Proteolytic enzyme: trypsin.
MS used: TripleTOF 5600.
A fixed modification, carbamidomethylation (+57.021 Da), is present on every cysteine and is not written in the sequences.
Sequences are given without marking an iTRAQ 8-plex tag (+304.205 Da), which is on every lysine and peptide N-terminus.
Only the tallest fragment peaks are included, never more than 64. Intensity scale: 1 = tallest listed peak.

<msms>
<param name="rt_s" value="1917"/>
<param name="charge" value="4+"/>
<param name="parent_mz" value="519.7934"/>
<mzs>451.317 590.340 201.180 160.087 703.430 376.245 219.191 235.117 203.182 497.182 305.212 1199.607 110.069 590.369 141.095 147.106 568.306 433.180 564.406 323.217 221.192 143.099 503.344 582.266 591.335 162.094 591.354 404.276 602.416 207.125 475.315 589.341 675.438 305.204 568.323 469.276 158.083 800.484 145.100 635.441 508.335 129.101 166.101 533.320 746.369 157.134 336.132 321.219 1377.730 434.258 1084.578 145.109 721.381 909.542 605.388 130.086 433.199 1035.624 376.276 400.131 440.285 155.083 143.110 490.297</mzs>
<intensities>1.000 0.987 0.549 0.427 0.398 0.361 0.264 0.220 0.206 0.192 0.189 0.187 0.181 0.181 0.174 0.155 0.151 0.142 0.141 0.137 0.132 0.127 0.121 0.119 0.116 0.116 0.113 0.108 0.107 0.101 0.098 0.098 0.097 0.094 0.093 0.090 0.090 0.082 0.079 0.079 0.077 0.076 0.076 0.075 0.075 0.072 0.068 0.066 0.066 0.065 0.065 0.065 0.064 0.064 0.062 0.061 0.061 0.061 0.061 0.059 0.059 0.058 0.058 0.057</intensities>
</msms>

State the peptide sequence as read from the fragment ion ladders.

Taking the precursor at m/z 519.7934 with its charge of 4+, we get a neutral mass of 2075.144 Da.

y ions: C-terminus first, starting mass water plus a proton (19.018):
y1 451.317: +432.299 = K(+304.21)
y2 564.406: +113.089 = L/I
y3 635.441: +71.035 = A
Last y ion to whole peptide (MH+): 1440.71 = a gap (residues unknown)

b series, read from the N-terminus, starting from a proton (1.007):
b1 376.245: +375.238 = A with the terminal +304.21
b2 475.315: +99.070 = V
b3 590.340: +115.025 = D
b4 703.430: +113.090 = L/I
b5 800.484: +97.054 = P
b7 1084.578: +284.094 = possibly H + M(+15.99) (order not shown)
b8 1199.607: +115.029 = D

Across the two ladders, b 1199.607 to the complement of y 635.441: 242.11 = possibly E + L/I, or N + Q (order not shown)

Reading, N- to C-terminus: AVDLP[284.094 Da]D[242.11 Da]ALK (unresolved stretches are given as masses). Mass does not tell L from I, so L stands for either.

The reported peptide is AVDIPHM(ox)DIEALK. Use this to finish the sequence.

284.094: HM(ox), 284.094 by calculation
242.11: IE, 242.127 by calculation
Its calculated mass is 2075.155 Da, and the precursor gives 2075.144.

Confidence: confident, 99%
Identified fragments: y1 = 451.317 | y2 = 564.406 | y3 = 635.441 | b1 = 376.245 | b2 = 475.315 | b3 = 590.340 | b4 = 703.430 | b5 = 800.484 | b6^2+ = 469.276 | b7 = 1084.578 | b8 = 1199.607 | b10^2+ = 721.381 | b10-CH4SO = 1377.730 | a4 = 675.438 | int(HM(ox)D) = 400.131 | int(PHM(ox)D) = 497.182 | imm. H = 110.069 | intact tag = 305.212